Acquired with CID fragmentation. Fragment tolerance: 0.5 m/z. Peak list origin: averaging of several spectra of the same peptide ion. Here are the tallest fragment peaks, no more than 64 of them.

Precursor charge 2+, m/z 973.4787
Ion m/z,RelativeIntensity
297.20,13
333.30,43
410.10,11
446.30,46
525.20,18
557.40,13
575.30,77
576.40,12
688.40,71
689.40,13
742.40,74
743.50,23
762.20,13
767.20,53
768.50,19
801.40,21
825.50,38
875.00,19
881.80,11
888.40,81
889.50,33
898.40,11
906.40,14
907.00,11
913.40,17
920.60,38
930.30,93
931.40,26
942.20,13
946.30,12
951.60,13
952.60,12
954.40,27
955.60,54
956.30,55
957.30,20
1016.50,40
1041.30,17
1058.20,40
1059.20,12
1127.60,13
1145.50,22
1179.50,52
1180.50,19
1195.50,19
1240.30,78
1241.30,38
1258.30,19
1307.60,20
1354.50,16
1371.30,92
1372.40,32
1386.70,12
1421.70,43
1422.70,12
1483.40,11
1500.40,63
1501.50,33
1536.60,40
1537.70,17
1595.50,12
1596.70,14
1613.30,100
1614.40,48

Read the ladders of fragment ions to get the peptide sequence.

Precursor at m/z 973.4787 and 2+, hence neutral mass 1944.943 Da.

y ions read from the C-terminal end; the starting point is water plus a proton (19.018):
y ion 333.30: +314.28 = perhaps K/Q + W (order unknown)
y ion 446.30: +113.00 = L/I
y ion 575.30: +129.00 = E
y ion 688.40: +113.10 = L/I
y ion 801.40: +113.00 = L/I
y ion 888.40: +87.00 = S
y ion 1016.50: +128.10 = K/Q
y ion 1179.50: +163.00 = Y
y ion 1307.60: +128.10 = K/Q
y ion 1421.70: +114.10 = N
y ion 1536.60: +114.90 = D
Interval from the last y ion to the full peptide (MH+): 409.35 = a gap (residues unknown)

b series, reading in from the N-terminus, initial value a proton (1.007):
b ion 297.20: +296.19 = a gap (residues unknown)
b ion 410.10: +112.90 = L/I
b ion 525.20: +115.10 = D
b ion 767.20: +242.00 = perhaps E + L/I, or K/Q + N (order unknown)
b ion 930.30: +163.10 = Y
b ion 1058.20: +127.90 = K/Q
b ion 1145.50: +87.30 = S
b ion 1258.30: +112.80 = L/I
b ion 1500.40: +242.10 = perhaps E + L/I, or K/Q + N (order unknown)

Combined: [gap 296.19]LDN(K/Q)Y(K/Q)SLLEL[gap 314.28]. These steps give only the mass of each gap. Leu and Ile weigh the same, so both are written L.

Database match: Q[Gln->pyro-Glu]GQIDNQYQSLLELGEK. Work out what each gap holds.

296.19 = Q[Gln->pyro-Glu]GQ (calculated 296.112)
314.28 = GEK (calculated 314.159)
Calculated mass 1944.943 Da; observed 1944.943 Da.

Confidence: 0.99
Fragment matches: [(930.30, "b8"), (888.40, "y8"), (575.30, "y5"), (688.40, "y6"), (1500.40, "b13"), (767.20, "b7"), (1179.50, "y10"), (446.30, "y4"), (333.30, "y3"), (1421.70, "y12"), (1536.60, "y13"), (1016.50, "y9"), (1058.20, "b9"), (825.50, "y14(2+)"), (889.50, "y8 iso1"), (1501.50, "b13 iso1"), (931.40, "b8 iso1"), (1145.50, "b10"), (801.40, "y7"), (1307.60, "y11"), (1180.50, "y10 iso1"), (1258.30, "b11"), (525.20, "b5"), (913.40, "b8-17"), (1537.70, "y13 iso1"), (1041.30, "b9-17"), (1354.50, "b12-17"), (1596.70, "b14-17"), (297.20, "b3"), (689.40, "y6 iso1"), (576.40, "y5 iso1"), (1422.70, "y12 iso1"), (1059.20, "b9 iso1"), (410.10, "b4")]